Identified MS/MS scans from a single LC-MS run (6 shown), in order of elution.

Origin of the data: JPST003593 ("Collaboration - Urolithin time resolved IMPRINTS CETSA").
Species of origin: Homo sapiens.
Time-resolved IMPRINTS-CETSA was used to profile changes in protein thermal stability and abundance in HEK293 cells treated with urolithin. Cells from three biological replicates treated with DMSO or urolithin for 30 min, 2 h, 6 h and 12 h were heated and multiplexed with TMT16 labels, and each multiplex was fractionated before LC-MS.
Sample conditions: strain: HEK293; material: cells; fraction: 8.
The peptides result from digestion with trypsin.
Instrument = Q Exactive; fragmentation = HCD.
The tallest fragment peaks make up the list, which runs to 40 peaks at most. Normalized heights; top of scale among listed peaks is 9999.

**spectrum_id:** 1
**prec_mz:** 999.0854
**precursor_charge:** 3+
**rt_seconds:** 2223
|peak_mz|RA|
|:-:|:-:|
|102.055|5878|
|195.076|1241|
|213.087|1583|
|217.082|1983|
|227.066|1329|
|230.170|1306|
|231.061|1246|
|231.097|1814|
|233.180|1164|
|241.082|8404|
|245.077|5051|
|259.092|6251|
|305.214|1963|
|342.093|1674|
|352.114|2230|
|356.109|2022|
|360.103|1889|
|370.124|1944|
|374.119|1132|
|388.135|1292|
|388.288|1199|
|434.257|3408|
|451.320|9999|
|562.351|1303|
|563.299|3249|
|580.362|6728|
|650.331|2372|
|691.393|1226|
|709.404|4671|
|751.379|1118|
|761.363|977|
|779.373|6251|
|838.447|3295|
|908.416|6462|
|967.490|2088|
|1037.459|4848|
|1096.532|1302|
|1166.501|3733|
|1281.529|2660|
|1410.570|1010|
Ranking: {"[TMTpro]-EESEEEEDEDDEEEEEEEK[TMTpro] via the M+1 peak": "very strong, 99%"}
Peak labels:
451.320: y1
241.082: internal-EE-H2O
580.362: y2
908.416: b5
259.092: internal-EE
779.373: b4
102.055: immonium E
245.077: internal-ED
1037.459: b6
709.404: y3
1166.501: b7
434.257: b1
838.447: y4
563.299: b2
1281.529: b8
650.331: b3
967.490: y5
356.109: internal-EED-H2O
217.082: internal-ES
305.214: intact tag
370.124: internal-EEE-H2O
360.103: internal-DED
231.097: internal-EE-CO
342.093: internal-DED-H2O
227.066: internal-ED-H2O
562.351: y2-H2O
1096.532: y6
388.135: internal-EEE
231.061: internal-DD
691.393: y3-H2O
374.119: internal-EED
751.379: a4
1410.570: b9
761.363: b4-H2O

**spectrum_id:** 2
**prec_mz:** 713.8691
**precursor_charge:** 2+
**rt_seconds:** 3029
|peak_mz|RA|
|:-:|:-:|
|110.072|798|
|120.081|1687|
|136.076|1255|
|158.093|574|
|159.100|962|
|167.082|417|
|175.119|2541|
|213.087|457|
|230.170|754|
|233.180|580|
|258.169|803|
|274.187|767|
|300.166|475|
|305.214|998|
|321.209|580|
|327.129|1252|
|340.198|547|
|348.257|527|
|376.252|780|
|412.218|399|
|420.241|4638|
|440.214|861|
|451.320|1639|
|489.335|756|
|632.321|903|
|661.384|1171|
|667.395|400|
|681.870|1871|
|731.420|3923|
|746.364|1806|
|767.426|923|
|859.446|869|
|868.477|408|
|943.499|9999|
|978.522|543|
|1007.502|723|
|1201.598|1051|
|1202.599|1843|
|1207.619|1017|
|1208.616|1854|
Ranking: {"[TMTpro]-DPN[Deamidated]NLFM[Oxidation]VR": "strong, 90%", "[TMTpro]-DPNN[Deamidated]LFM[Oxidation]VR": "very weak, 5%"}
Localization is not certain.
Peak labels, taking the likeliest candidate:
943.499: y8-CH4SO
420.241: b1
731.420: y6-CH4SO
175.119: y1
681.870: parent-CH4SO 2+
746.364: b4
120.081: immonium F
327.129: internal-PN[Deamidated]N
305.214: intact tag
632.321: b3
859.446: b5
440.214: internal-PN[Deamidated]NL
274.187: y2
1007.502: y8
158.093: y1-NH3

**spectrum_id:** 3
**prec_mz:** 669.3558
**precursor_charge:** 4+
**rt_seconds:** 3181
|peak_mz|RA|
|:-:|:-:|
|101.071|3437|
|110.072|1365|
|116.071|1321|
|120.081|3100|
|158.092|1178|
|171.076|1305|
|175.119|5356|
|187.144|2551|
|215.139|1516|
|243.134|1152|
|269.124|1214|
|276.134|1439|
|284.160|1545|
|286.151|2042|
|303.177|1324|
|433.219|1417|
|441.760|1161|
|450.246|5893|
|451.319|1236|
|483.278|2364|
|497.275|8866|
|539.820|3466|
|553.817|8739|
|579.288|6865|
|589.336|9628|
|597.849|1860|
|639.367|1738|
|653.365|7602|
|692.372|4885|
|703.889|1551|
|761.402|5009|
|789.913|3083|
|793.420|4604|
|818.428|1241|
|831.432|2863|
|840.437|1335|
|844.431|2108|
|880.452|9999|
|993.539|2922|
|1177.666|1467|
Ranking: {"[TMTpro]-RFEQQLAQTDGTLSTLEFQR via the M+2 peak": "very strong, 99%"}
Peak labels:
880.452: y7
589.336: b7 2+
497.275: b5 2+
553.817: b6 2+
653.365: b8 2+
579.288: y4
450.246: y3
175.119: y1
761.402: b10 2+
692.372: y5
793.420: y6
101.071: immonium Q
120.081: immonium F
789.913: b11 2+
993.539: b5
831.432: b12-H2O 2+
187.144: internal-TL-CO
286.151: y2-NH3
703.889: b9 2+
215.139: internal-TL
1177.666: b7
276.134: internal-FQ
433.219: y3-NH3
840.437: b12 2+
303.177: y2
158.092: y1-NH3
243.134: internal-LE

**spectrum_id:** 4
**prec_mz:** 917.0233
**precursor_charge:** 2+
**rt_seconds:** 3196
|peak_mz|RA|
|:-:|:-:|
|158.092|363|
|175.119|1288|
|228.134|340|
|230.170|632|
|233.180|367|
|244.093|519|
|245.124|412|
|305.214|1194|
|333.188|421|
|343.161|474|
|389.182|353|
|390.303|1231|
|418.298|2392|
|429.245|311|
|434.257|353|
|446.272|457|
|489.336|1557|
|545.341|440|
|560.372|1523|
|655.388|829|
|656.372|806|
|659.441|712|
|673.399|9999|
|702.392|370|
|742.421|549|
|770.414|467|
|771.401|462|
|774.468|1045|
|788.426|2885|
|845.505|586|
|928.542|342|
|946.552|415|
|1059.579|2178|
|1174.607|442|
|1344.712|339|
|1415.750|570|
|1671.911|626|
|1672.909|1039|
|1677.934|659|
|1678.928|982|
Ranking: {"[TMTpro]-LAAVDATVN[Deamidated]QVLASR": "very strong, 99%"}
Peak labels:
673.399: y6
788.426: y7
418.298: b1
1059.579: y10
489.336: b2
560.372: b3
175.119: y1
390.303: a1
305.214: intact tag
774.468: b5
655.388: y6-H2O
656.372: y6-NH3
659.441: b4
845.505: b6
1415.750: y14
244.093: internal-N[Deamidated]Q
343.161: internal-VN[Deamidated]Q
770.414: y7-H2O
771.401: y7-NH3
446.272: y4
1174.607: y11
545.341: y5
333.188: y3
946.552: b7
245.124: y2-NH3
158.092: y1-NH3
928.542: b7-H2O
228.134: internal-QV
1344.712: y13
429.245: y4-NH3

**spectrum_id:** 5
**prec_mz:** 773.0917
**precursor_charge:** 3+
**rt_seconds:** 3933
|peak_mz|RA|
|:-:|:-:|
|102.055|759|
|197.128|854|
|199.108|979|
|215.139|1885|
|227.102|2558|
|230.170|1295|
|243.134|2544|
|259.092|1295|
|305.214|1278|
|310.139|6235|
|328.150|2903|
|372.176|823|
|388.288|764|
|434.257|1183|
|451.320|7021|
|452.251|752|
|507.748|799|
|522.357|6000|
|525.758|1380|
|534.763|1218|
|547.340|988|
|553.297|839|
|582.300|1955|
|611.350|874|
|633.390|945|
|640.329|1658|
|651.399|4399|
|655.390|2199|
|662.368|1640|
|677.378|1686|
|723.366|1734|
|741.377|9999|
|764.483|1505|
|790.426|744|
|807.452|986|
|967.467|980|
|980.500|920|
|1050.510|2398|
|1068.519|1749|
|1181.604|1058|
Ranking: {"[TMTpro]-M[Oxidation]TSTPETLLEEIEAK[TMTpro] via the M+1 peak": "very strong, 99%"}
Peak labels:
741.377: b4
451.320: y1
310.139: internal-TPE-H2O
522.357: y2
651.399: y3
328.150: internal-TPE
227.102: internal-PE
243.134: internal-LE
1050.510: b7-H2O
215.139: internal-TL
1068.519: b7
723.366: b4-H2O
677.378: b4-CH4SO
640.329: b3
764.483: y4
259.092: internal-EE
305.214: intact tag
1181.604: b8
967.467: b6
199.108: internal-TP
633.390: y3-H2O
197.128: internal-TL-H2O
553.297: b2
372.176: internal-LEE
102.055: immonium E
452.251: b1

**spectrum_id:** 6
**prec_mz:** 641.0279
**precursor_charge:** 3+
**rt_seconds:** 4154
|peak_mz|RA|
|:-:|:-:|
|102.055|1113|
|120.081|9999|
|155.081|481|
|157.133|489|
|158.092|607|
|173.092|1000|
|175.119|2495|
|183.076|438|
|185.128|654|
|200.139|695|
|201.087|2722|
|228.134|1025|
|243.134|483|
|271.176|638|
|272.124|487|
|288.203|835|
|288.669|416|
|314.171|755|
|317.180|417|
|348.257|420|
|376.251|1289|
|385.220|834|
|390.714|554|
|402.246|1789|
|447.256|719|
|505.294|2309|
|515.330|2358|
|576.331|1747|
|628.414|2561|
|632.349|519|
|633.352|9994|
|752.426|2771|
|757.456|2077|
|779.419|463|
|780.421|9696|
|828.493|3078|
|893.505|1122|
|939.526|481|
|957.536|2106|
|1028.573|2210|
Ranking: {"[TMTpro]-AEAGFLAEAELLNLR": "very strong, 99%"}
Peak labels:
120.081: immonium F
633.352: b4
780.421: b5
828.493: y7
752.426: a5
201.087: internal-EA
628.414: y5
175.119: y1
515.330: y4
505.294: b2
1028.573: y9
957.536: y8
757.456: y6
402.246: y3
576.331: b3
376.251: b1
893.505: b6
102.055: immonium E
228.134: internal-LN
173.092: internal-EA-CO
288.203: y2
385.220: y3-NH3
314.171: internal-LAE
200.139: internal-LN-CO
185.128: internal-LA
271.176: y2-NH3
158.092: y1-NH3
157.133: internal-LA-CO
272.124: internal-AEA
243.134: internal-EL
939.526: y8-H2O
183.076: internal-EA-H2O
348.257: a1